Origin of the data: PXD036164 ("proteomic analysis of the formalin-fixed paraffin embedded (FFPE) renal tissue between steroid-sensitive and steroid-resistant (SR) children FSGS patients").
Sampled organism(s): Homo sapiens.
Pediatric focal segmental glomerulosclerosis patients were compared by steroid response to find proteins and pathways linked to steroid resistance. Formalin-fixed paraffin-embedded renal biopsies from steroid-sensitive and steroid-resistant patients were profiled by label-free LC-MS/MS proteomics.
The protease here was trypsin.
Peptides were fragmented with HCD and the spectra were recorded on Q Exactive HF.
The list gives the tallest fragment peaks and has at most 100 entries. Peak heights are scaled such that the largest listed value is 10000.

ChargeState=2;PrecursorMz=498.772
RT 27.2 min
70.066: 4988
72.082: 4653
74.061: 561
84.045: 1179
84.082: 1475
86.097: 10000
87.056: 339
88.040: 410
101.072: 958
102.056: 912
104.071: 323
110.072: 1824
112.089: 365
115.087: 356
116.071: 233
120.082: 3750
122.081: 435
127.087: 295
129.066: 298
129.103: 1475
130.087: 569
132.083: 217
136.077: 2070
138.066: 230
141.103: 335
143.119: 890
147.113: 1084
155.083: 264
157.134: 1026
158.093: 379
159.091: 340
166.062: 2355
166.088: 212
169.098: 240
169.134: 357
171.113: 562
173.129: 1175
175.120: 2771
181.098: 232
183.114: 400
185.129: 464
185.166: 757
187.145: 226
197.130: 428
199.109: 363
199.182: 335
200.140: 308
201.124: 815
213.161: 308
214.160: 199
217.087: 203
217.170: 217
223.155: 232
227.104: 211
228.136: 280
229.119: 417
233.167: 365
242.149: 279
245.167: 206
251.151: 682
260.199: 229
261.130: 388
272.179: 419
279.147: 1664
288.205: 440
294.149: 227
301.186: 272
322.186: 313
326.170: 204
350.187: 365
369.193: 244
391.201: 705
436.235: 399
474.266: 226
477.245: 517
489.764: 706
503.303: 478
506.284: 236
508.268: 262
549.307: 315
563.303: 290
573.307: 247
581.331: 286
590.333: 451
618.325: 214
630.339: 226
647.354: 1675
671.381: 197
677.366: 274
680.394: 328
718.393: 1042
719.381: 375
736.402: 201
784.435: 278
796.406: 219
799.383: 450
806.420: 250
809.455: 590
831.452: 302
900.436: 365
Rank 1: (+27.99)-HLAPEVFR (confidence 0.80); alternatively other (confidence 0.20)
Precursor neutral mass: 995.529 Da
Peaks accounted for:
m/z 70.07: immonium P
m/z 72.08: immonium V
m/z 84.05: immonium E-H2O
m/z 86.10: immonium L/I
m/z 102.06: immonium E
m/z 110.07: immonium H
m/z 120.08: immonium F
m/z 138.07: a1
m/z 141.10: internal AP-CO
m/z 157.13: internal LA-CO
m/z 158.09: y1-NH3
m/z 166.06: b1
m/z 169.10: internal AP
m/z 175.12: y1
m/z 185.13: internal LA
m/z 199.11: internal PE-CO
m/z 201.12: internal EV-CO
m/z 227.10: internal PE
m/z 229.12: internal EV
m/z 251.15: a2
m/z 279.15: b2
m/z 322.19: y2
m/z 326.17: internal PEV
m/z 350.19: b3
m/z 489.76: p-H2O++
m/z 647.35: y5
m/z 718.39: y6